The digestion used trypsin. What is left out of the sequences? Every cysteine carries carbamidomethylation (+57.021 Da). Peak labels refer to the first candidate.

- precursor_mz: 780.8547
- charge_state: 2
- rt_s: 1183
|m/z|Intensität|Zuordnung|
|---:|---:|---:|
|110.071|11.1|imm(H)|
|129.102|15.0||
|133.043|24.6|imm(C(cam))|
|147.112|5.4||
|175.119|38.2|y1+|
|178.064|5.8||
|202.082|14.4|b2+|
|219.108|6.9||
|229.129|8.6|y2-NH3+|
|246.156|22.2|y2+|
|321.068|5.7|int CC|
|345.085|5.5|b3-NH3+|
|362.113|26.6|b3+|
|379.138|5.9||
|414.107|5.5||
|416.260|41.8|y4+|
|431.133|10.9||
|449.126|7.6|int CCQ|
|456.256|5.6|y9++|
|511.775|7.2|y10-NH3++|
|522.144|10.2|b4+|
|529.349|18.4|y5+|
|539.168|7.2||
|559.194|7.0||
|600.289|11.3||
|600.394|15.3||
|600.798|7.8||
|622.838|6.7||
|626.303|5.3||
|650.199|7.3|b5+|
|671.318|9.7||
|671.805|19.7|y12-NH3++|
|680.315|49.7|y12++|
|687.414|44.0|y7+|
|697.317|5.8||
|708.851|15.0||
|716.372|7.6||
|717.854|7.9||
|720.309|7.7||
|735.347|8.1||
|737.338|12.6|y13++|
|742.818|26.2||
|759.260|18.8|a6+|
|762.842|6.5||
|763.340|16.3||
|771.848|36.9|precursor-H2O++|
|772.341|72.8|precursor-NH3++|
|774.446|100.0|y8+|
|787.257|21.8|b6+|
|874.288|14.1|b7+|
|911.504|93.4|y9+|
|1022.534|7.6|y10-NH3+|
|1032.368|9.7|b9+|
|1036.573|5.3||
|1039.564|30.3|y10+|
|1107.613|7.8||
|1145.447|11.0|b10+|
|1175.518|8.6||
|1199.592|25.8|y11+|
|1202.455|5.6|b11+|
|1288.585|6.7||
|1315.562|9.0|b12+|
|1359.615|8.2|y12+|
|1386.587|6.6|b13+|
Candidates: {"SNCCQHSSALGLAR": "99%"}
Mods: only the fixed ones | Chemical formula: C60H101N23O22S2 | Calculated monoisotopic mass: 1559.6933 Da | Share of listed intensity explained: 77% | Cleavages seen: 12 of 13 | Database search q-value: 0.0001 | Protein: Colipase (CLPS, P04118) | Taxon: Homo sapiens